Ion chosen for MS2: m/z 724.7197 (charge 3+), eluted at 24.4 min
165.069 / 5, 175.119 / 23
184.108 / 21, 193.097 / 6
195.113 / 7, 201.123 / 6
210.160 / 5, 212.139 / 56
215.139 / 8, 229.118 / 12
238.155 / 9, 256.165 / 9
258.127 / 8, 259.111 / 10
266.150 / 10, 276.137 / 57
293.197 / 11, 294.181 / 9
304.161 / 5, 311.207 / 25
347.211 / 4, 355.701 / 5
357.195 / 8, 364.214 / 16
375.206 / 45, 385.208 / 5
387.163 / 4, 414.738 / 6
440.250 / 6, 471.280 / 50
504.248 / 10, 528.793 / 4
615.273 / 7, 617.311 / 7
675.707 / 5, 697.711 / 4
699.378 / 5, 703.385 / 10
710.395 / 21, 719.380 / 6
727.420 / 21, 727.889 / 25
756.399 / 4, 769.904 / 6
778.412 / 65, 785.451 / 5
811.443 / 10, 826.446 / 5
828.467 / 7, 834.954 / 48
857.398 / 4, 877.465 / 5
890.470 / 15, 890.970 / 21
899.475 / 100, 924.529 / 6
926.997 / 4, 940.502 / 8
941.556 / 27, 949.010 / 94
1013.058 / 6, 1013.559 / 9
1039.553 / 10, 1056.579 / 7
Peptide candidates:
  M(ox)KVEITGNNIDITPGIRER	very high
Modifications: oxidation on M1 | Elemental formula: C91H158N28O31S | Calculated monoisotopic mass: 2171.1369 Da | Precursor error: +0.2 ppm | Explained intensity: 87% | Precursor neutral mass: 2171.137 Da | Order not shown by the fragments: N8-I10, P14-R17
Labelled peaks: 175.12 is y1; 201.12 is internal VE-CO; 212.14 is b2-CH4SO; 215.14 is internal IT; 229.12 is internal VE; 258.13 is b2-H2O; 259.11 is b2-NH3; 276.14 is b2; 304.16 is y2; 311.21 is b3-CH4SO; 347.21 is a3; 355.70 is y6-NH3 2+; 357.20 is b3-H2O; 364.21 is y6 2+; 375.21 is b3; 387.16 is internal TGNN; 414.74 is y7 2+; 440.25 is b4-CH4SO; 471.28 is y8 2+; 504.25 is b4; 528.79 is y9 2+; 675.71 is y18 3+; 699.38 is y12 2+; 703.39 is precursor-CH4SO 3+; 710.40 is y6-NH3; 719.38 is y13-NH3 2+; 727.42 is y6; 727.89 is y13 2+; 769.90 is y14-NH3 2+; 778.41 is y14 2+; 811.44 is y7-NH3; 826.45 is y15-NH3 2+; 828.47 is y7; 834.95 is y15 2+; 890.47 is y16-H2O 2+; 890.97 is y16-NH3 2+; 899.48 is y16 2+; 924.53 is y8-NH3; 940.50 is y17-NH3 2+; 941.56 is y8; 949.01 is y17 2+; 1013.06 is y18 2+; 1013.56 is y18 2+ isotope; 1039.55 is y9-NH3; 1056.58 is y9

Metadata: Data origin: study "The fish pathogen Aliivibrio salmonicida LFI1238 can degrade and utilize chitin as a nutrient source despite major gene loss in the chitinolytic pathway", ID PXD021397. Sample origin: Aliivibrio salmonicida LFI1238. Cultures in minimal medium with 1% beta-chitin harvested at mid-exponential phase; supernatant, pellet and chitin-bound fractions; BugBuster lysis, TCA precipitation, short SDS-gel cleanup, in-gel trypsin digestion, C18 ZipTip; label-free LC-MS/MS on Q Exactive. Proteins were cut into peptides with trypsin. Mass spectrometer Q Exactive, fragmentation HCD.